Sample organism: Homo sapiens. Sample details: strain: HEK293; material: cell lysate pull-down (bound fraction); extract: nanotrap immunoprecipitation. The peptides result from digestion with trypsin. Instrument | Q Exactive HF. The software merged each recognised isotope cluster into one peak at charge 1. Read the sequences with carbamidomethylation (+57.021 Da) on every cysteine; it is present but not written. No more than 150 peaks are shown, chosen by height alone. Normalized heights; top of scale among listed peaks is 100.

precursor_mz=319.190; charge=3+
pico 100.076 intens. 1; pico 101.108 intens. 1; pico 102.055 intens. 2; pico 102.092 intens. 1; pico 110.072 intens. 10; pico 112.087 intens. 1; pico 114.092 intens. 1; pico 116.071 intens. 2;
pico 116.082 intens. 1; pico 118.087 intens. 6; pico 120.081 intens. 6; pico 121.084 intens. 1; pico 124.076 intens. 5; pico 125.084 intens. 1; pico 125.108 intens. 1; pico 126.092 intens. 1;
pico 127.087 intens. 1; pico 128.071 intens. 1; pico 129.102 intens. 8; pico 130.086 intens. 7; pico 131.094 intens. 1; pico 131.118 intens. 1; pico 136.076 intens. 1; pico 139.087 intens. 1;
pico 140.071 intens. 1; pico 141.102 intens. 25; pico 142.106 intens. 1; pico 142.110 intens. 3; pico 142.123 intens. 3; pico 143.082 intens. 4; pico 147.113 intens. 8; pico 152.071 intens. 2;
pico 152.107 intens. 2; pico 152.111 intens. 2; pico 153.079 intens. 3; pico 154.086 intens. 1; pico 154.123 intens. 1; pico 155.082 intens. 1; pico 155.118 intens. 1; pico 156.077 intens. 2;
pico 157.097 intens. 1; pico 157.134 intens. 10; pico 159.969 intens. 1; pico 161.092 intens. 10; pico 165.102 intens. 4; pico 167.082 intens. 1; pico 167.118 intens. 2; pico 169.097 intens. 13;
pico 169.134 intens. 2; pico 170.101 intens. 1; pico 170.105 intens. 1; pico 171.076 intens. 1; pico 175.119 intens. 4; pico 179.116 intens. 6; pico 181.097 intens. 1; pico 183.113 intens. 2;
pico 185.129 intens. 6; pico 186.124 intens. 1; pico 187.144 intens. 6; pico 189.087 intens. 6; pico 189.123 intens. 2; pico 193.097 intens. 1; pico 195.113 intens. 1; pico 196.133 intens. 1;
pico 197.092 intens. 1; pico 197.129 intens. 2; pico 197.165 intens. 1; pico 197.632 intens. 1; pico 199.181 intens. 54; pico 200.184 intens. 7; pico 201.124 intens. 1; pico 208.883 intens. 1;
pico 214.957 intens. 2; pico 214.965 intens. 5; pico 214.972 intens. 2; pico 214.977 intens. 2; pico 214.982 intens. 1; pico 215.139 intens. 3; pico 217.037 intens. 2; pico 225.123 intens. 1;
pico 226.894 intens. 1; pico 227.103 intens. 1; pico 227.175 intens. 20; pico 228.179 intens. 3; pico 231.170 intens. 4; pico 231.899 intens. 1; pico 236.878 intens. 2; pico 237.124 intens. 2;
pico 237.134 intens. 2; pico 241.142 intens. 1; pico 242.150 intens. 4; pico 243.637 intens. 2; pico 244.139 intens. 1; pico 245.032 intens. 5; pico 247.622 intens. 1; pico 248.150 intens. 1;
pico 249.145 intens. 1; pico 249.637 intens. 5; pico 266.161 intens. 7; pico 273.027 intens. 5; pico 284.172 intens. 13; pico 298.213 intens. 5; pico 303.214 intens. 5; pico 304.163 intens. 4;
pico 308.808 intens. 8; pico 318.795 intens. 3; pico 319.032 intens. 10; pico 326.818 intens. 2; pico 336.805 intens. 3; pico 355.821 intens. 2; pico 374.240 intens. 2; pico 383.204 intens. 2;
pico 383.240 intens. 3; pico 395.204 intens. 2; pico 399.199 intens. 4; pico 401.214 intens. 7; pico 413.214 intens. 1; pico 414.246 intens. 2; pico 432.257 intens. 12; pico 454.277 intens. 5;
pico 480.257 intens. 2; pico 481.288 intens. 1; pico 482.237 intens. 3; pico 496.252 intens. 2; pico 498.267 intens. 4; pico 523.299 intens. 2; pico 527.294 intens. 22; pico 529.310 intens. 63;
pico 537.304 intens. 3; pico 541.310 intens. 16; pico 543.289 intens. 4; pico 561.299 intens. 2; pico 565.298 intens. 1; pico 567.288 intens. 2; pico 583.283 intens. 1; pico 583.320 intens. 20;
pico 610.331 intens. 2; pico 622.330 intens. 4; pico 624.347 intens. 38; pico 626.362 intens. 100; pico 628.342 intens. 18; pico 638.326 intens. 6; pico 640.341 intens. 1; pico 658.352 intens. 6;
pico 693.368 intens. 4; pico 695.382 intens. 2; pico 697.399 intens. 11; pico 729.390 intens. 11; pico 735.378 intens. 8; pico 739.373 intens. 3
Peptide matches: {"LLTSSAVHK": 0.99}
Calculated monoisotopic mass: 954.5498 Da
Matched intensity: 24%
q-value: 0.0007
From protein: Ubiquitin carboxyl-terminal hydrolase 24 (USP24, Q9UPU5)
Position in protein: 187-195
Precursor neutral mass: 954.548 Da
Stretches of unproven order: none
Peak labels:
199.18 a(2)
227.18 b(2)
628.34 y(6)
541.31 y(5)
284.17 y(2)
729.39 y(7)
110.07 immonium H
129.10 y(1)-H2O
147.11 y(1)
200.18 a(2) isotope
266.16 y(2)-H2O
130.09 y(1)-NH3
454.28 y(4)
228.18 b(2) isotope
383.24 y(3)
523.30 y(5)-H2O
610.33 y(6)-H2O
395.20 int. SAVH
101.11 immonium K